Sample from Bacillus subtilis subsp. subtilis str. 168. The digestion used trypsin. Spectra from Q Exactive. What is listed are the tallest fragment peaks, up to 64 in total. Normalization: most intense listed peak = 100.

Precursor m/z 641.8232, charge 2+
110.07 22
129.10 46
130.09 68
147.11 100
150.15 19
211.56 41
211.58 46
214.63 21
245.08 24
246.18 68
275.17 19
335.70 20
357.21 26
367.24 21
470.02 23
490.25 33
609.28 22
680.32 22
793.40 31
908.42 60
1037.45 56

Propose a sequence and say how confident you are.
1) HAREDAIN[Deamidated]EVK: 99%

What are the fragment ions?
147.11 = y1, 130.09 = y1-NH3, 246.18 = y2, 908.42 = b8, 1037.45 = b9, 129.10 = y1-H2O, 490.25 = y4, 793.40 = b7, 357.21 = y3-H2O, 245.08 = int. ED, 110.07 = imm. H, 680.32 = b6, 609.28 = b5

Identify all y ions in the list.
y1, y2 and y4.